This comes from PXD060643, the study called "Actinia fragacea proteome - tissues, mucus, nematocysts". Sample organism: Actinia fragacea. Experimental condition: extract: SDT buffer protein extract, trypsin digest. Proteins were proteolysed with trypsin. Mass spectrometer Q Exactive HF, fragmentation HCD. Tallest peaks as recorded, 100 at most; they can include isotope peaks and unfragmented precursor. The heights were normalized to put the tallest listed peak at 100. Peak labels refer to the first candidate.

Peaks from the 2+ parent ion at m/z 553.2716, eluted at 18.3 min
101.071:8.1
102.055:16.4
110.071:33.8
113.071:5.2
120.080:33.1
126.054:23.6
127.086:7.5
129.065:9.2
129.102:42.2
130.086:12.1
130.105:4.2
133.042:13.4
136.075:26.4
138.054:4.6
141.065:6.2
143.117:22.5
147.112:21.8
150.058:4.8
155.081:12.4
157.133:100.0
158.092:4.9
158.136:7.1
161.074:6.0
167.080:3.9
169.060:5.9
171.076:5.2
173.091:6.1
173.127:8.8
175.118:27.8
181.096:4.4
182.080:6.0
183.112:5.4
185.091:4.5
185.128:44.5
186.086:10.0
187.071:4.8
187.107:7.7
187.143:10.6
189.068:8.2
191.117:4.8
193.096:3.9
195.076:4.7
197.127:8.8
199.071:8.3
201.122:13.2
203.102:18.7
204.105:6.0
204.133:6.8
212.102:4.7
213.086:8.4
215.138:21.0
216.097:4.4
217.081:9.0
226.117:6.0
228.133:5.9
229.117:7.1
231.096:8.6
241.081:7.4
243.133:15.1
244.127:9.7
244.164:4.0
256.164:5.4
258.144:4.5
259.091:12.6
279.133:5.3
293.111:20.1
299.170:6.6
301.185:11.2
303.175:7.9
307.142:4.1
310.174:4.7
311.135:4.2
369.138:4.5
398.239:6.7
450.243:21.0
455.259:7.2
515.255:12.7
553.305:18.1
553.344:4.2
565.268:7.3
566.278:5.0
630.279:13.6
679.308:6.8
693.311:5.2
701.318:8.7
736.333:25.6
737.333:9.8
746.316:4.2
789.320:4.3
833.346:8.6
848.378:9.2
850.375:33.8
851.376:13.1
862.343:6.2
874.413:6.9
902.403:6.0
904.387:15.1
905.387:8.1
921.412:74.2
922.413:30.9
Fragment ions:
| m/z | ion |
|---|---|
| 175.12 | y1 |
| 303.18 | y2 |
| 450.24 | y3 |
| 565.27 | y4 |
| 679.31 | y5 |
| 736.33 | y6 |
| 850.38 | y7 |
| 921.41 | y8 |
| 185.13 | b2 |
| 256.16 | b3 |
| 158.09 | y1-NH3 |
| 833.35 | y7-NH3 |
| 904.39 | y8-NH3 |
| 157.13 | a2 |
| 299.17 | internal IAN |
| 101.07 | immonium Q |
| 120.08 | immonium F |
| 158.14 | a2 13C |
| 737.33 | y6 13C |
| 851.38 | y7 13C |
| 905.39 | y8-NH3 13C |
| 922.41 | y8 13C |
Ranked matches:
* AIANGNDFQR (confidence 0.99)
PTMs: none | Matched intensity: 40% | Backbone bonds with an ion: 8 of 9 | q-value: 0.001 | Protein: Protein disulfide-isomerase (LOC116299976, A0A6P8I7L6) | Protein positions: 1082-1091